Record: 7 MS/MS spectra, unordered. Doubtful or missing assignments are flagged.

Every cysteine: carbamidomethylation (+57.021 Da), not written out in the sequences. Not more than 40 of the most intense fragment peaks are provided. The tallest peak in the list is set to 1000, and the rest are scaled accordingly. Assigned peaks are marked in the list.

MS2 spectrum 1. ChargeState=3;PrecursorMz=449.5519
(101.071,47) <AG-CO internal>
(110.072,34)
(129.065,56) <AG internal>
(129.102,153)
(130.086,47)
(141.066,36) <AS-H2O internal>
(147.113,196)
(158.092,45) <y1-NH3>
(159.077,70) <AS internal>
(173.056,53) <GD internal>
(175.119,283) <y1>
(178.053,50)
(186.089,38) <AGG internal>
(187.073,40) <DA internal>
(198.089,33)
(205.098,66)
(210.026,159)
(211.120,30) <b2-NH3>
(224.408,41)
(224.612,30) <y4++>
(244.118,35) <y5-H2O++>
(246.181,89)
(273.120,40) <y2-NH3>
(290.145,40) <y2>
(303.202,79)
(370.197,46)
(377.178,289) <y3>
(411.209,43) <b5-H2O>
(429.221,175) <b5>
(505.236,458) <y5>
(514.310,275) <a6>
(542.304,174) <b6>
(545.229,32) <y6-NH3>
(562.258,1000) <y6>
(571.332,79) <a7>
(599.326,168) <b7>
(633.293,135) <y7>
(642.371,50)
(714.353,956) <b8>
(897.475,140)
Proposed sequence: ARGGSLGDAGGASDR - 99%
Cleavages seen: 10 of 14; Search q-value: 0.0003; Species: Saccharomyces cerevisiae; Measured neutral mass: 1345.634 Da; Residues whose order the peaks leave open: A1-S5

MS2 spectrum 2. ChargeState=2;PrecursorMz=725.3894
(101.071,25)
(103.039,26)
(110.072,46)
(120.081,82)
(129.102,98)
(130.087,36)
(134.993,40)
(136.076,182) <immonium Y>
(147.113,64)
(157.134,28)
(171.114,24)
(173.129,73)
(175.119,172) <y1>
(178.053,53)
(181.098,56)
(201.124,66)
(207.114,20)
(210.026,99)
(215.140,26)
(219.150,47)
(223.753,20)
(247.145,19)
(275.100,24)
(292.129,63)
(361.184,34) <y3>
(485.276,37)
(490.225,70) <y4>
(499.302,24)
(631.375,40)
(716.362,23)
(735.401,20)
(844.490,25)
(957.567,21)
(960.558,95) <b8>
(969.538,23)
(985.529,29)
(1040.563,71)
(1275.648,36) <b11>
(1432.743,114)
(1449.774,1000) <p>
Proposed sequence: RVTYLVLDEADR - 90%
Cleavages seen: 3 of 11; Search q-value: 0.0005; Measured neutral mass: 1448.764 Da; Residues whose order the peaks leave open: R1-D8, A10-D11

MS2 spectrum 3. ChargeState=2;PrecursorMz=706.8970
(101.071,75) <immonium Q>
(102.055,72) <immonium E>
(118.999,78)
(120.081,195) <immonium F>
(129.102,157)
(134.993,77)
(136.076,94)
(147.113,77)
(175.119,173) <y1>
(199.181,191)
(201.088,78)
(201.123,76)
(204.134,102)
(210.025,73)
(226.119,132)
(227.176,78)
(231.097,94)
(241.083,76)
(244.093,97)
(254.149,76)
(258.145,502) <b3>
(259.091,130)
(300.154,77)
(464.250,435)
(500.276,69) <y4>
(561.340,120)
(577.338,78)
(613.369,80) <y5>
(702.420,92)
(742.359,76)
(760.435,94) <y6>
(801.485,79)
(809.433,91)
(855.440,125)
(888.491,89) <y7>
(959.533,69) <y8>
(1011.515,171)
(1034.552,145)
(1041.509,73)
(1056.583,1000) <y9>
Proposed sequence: SGLVPAQFIEPVR - 99%
Cleavages seen: 8 of 12; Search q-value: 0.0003; Species: Saccharomyces cerevisiae; Measured neutral mass: 1411.779 Da; Residues whose order the peaks leave open: S1-L3, E10-V12

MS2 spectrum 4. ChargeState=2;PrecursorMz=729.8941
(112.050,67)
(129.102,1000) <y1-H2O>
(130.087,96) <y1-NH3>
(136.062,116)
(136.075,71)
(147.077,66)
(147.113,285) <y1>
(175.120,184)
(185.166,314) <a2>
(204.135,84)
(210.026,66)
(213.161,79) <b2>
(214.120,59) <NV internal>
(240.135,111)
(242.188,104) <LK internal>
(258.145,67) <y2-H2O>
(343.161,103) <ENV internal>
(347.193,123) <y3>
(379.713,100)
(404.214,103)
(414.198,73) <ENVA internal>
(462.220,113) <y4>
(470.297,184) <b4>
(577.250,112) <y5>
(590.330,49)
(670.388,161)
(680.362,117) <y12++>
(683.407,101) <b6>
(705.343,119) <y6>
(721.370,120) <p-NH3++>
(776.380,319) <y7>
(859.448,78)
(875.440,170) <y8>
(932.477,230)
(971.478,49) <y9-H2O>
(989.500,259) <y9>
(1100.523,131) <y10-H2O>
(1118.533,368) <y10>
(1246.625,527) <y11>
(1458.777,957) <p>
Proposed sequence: VLKENVAKDDAEK - 99%
Cleavages seen: 11 of 12; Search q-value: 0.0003; Species: Saccharomyces cerevisiae; Measured neutral mass: 1457.774 Da; Residues whose order the peaks leave open: A11-E12

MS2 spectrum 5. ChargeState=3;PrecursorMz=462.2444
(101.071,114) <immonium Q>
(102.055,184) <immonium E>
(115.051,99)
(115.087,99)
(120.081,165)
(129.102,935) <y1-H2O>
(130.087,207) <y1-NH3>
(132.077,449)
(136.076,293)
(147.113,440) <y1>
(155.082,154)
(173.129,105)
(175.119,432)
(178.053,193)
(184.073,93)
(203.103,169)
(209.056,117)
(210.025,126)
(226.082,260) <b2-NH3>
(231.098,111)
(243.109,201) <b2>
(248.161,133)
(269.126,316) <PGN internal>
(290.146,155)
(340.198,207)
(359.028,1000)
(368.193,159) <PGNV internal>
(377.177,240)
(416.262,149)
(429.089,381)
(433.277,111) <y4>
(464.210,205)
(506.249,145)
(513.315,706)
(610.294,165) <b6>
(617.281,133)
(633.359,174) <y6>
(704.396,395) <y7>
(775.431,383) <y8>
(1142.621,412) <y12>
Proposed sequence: NQPGNVAAAEASKK - 90%
Cleavages seen: 6 of 13; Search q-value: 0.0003; Species: Saccharomyces cerevisiae; Measured neutral mass: 1383.711 Da; Residues whose order the peaks leave open: N1-Q2, P3-V6, A9-E10, A11-K13

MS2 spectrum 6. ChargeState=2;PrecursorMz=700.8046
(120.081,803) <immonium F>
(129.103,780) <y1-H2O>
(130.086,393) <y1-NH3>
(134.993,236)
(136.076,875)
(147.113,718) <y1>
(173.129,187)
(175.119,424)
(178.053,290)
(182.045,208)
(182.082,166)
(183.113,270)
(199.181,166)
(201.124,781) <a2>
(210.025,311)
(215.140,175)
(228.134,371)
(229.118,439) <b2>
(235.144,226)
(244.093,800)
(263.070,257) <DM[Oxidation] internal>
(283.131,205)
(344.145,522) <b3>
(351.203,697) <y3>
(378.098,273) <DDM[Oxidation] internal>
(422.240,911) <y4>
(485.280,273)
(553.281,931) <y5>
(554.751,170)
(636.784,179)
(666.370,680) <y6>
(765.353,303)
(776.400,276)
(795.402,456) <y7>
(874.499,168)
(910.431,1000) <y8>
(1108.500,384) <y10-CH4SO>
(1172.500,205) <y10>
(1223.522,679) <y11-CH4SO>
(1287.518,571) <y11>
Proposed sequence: IDDM[Oxidation]DELMAGFK - 99%
Cleavages seen: 10 of 11; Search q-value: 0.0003; Species: Saccharomyces cerevisiae; Measured neutral mass: 1399.595 Da; Residues whose order the peaks leave open: G10-F11

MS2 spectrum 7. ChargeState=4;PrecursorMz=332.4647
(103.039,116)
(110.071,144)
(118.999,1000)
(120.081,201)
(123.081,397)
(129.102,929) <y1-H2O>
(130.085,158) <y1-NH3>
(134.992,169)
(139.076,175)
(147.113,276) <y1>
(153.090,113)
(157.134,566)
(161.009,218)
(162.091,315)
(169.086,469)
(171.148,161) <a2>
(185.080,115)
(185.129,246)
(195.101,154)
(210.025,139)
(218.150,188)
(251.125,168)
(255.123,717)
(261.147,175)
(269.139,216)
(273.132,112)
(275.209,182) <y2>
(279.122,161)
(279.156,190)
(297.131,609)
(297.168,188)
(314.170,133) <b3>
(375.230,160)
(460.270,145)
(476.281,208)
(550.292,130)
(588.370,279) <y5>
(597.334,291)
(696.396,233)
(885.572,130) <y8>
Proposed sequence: VVDKALIAEIKK - 45% / VVDKALLAEIKK - 45%
The I/L forms fit the peaks equally well.
Measured neutral mass: 1325.830 Da

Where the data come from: Species in the dataset: Chlamydomonas reinhardtii and Saccharomyces cerevisiae. Protease: trypsin. The instrument was Q Exactive HF. Charge deconvolution was applied to those fragments whose charge was readable.